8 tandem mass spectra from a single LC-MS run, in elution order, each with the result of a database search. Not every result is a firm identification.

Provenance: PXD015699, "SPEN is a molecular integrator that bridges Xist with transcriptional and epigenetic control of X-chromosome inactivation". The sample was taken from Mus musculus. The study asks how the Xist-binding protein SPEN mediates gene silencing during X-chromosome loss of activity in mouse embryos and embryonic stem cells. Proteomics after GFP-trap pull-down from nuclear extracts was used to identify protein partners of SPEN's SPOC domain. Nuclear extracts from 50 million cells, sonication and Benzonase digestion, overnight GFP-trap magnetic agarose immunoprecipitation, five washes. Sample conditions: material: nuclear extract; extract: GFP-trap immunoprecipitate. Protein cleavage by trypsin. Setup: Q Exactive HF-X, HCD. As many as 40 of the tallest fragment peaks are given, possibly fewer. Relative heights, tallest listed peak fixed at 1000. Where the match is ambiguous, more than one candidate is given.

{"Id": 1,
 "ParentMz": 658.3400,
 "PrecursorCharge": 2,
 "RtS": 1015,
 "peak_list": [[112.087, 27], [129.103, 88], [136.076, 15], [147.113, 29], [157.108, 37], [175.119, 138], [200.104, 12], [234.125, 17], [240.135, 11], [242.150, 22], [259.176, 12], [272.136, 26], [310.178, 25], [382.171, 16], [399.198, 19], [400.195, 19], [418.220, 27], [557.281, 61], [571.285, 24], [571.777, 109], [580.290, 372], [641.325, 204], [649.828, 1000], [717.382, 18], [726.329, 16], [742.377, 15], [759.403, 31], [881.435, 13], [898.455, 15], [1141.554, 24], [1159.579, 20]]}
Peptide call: NFRGQRPGGGNR
Reliability: high
Formula: C53H86N24O16; Error: +0.1 ppm; Cleavages seen: 3 of 11; Protein match: Nucleolar RNA helicase 2 (Ddx21, Q9JIK5); Position in protein: 828-839
Peaks accounted for:
112.09  imm. R-NH3
157.11  y1-H2O
175.12  y1
234.13  a2
272.14  y2-NH3
418.22  b3
557.28  y6
571.29  b11++
649.83  precursor-NH3++
742.38  b6-NH3
759.40  b6
881.44  y9-NH3
898.46  y9
1141.55  b11

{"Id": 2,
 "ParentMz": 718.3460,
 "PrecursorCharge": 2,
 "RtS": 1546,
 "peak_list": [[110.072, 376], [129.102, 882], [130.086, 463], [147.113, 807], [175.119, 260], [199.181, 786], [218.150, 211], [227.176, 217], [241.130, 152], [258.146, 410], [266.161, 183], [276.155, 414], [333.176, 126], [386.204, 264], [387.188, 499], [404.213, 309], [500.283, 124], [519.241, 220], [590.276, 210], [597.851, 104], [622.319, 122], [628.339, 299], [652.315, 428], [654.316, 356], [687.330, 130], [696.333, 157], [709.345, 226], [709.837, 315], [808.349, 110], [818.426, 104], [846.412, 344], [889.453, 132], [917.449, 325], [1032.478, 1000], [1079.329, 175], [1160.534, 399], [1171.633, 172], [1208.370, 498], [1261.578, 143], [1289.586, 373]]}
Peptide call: TRELQSMADQEK
Reliability: very high
Formula: C57H98N18O23S; Error: +0.1 ppm; Cleavages seen: 7 of 11; Protein match: Pyrroline-5-carboxylate reductase 2 (Pycr2, Q922Q4); Position in protein: 265-276
Peaks accounted for:
129.10  y1-H2O
130.09  y1-NH3
147.11  y1
241.13  b2-NH3
258.15  y2-H2O
276.16  y2
386.20  y3-H2O
387.19  y3-NH3
404.21  y3
500.28  b4
519.24  y4
590.28  y5
628.34  b5
709.35  precursor-H2O++
709.84  precursor-NH3++
808.35  y7
846.41  b7
889.45  a8
917.45  b8
1032.48  b9
1160.53  b10
1261.58  a11
1289.59  b11

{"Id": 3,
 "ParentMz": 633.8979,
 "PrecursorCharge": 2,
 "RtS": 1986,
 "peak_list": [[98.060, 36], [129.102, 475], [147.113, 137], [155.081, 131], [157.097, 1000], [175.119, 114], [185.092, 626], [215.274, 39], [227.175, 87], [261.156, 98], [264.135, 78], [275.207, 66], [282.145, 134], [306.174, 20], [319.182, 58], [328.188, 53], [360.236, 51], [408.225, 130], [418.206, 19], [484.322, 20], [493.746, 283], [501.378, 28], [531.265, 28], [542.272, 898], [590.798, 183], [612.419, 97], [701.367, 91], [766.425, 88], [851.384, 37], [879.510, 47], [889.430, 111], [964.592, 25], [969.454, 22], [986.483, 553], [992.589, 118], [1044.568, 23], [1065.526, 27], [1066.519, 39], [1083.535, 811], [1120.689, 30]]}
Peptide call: IPNRGIDLLKK
Reliability: high
Formula: C57H103N17O15; Error: -0.6 ppm; Cleavages seen: 4 of 10
Peaks accounted for:
129.10  y1-H2O
147.11  y1
275.21  y2
501.38  y4
766.43  b7
879.51  b8
964.59  a9
992.59  b9
1120.69  b10
Looks chimeric with: SPPPGMGLNQNR (2+, m/z 634.31): y1 175.12, b2 185.09, b3 282.15, y4 531.27, y6 701.37, y8 889.43, y9 986.48, y10 1083.54

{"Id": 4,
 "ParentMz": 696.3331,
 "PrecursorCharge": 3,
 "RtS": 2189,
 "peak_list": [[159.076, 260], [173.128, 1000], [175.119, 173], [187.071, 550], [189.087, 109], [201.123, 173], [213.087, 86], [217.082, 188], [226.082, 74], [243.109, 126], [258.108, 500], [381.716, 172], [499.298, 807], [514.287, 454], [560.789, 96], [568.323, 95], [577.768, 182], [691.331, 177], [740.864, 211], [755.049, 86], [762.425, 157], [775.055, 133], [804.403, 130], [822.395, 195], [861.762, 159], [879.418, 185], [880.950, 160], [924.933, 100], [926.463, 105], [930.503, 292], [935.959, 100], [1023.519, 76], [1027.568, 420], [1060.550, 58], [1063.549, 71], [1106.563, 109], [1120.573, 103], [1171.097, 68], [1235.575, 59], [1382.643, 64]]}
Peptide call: SELNYVNIPHSNSEDGRR
Reliability: high
Formula: C86H135N29O32; Error: -2.5 ppm; Cleavages seen: 7 of 17; Protein match: E3 ubiquitin-protein ligase SHPRH (Shprh, Q7TPQ3); Position in protein: 768-785
Peaks accounted for:
175.12  y1
189.09  a2
217.08  b2
577.77  y10++
691.33  y12++
740.86  y13++
822.40  y14++
879.42  y15++
935.96  y16++
Looks chimeric with: DAALFSGDDLKHAHHHPPAPPPAAGPR (4+, m/z 695.60): b2 187.07, b3 258.11, y6 568.32, y8 762.43, y11 1027.57

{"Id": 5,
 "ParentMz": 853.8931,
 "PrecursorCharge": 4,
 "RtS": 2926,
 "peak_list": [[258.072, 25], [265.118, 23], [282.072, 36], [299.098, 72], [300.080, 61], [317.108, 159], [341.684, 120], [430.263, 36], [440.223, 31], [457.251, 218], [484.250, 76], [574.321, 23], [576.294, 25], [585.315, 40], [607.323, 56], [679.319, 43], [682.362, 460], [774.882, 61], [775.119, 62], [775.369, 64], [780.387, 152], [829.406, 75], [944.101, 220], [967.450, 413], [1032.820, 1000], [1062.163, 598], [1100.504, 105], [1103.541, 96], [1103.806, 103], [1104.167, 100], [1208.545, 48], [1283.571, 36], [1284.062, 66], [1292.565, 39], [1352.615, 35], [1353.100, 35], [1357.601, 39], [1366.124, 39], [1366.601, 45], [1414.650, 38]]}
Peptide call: NDSPVADMEDSREPQPRPGESTTSFPQPGQR
Reliability: low
Peaks accounted for:
299.10  b3-H2O
300.08  b3-NH3
317.11  b3
341.68  y6++
440.22  y4-NH3
457.25  y4
585.32  y5
682.36  y6
780.39  y21+++
967.45  y26+++
1032.82  y28+++
1283.57  b24-H2O++
1284.06  b24-NH3++
1292.57  b24++
1357.60  b25-NH3++

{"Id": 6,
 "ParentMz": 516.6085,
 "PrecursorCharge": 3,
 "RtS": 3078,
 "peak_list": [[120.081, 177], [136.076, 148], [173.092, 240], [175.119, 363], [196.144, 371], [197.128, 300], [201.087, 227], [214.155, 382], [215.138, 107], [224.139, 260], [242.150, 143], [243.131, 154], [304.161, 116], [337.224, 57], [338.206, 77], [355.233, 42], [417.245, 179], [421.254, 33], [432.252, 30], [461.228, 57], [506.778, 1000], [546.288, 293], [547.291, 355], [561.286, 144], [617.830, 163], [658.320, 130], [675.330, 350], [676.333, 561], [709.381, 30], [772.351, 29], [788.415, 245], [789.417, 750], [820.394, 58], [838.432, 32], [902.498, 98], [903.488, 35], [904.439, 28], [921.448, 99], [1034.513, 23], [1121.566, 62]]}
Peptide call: AELLSLTQMEREK
Reliability: high
Formula: C65H114N18O23S; Error: +0.8 ppm; Cleavages seen: 6 of 12; Protein match: Zinc finger protein RFP (Trim27, Q62158); Position in protein: 169-181
Peaks accounted for:
173.09  a2
201.09  b2
432.25  y3
461.23  y7++
561.29  y9++
617.83  y10++
820.39  y6
921.45  y7
1121.57  y9
Looks chimeric with: QLLEELER (2+, m/z 515.28): y1 175.12, b2 242.15, y2 304.16, b3 355.23, y3 417.25, y4 546.29, y5 675.33, y6 788.42

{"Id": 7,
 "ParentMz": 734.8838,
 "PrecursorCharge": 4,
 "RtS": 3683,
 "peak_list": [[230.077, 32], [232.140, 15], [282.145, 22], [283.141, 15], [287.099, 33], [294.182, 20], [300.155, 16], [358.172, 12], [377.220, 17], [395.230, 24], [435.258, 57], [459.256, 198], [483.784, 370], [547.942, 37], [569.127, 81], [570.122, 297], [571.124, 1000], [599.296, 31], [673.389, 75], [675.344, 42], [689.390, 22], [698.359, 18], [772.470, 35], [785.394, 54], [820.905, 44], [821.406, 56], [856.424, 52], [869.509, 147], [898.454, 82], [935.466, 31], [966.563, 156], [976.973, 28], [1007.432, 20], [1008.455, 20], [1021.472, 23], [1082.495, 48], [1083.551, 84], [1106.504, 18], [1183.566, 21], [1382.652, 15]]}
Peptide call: SAPTTLYLVHTDHAYQATPPVTIPGSAK
Reliability: low
Peaks accounted for:
282.15  int PTT-H2O
294.18  int PPV
300.16  int PTT
395.23  int TPPV
435.26  y9++
459.26  y5
483.78  y10++
673.39  y7
689.39  int PTTLYL
869.51  y9
935.47  b17++
966.56  y10
976.97  b18-H2O++

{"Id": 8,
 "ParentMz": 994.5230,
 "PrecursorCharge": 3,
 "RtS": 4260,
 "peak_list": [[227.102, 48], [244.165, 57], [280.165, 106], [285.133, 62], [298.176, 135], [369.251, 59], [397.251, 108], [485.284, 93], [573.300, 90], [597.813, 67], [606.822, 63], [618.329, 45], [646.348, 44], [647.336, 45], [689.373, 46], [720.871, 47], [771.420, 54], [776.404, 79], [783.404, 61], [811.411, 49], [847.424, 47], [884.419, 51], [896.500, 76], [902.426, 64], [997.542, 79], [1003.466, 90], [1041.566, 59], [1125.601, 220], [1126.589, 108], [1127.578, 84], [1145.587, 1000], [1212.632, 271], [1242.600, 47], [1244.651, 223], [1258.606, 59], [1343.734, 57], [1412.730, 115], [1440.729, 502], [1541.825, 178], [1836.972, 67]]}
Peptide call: AEQALNRLTQSPMPTVVPETTVAMATPK
Reliability: high
Formula: C128H217N35O42S2; Error: +3.7 ppm; Cleavages seen: 11 of 27; Protein match: tRNA-dihydrouridine(47) synthase [NAD(P)(+)]-like (Dus3l, Q91XI1); Position in protein: 217-244
Peaks accounted for:
227.10  int PE
244.17  y2
280.17  int PTV-H2O
298.18  int PTV
485.28  int NRLT
573.30  y11++
597.81  b11-H2O++
606.82  b11++
618.33  y6
646.35  b12-H2O++
720.87  b13++
771.42  y15++
783.40  b7
811.41  b15-NH3++
896.50  b8
997.54  b9
1125.60  b10
1127.58  y11-H2O
1145.59  y11
1212.63  b11
1244.65  y12
1343.73  y13
1412.73  a13
1440.73  b13
1541.83  y15
1836.97  b17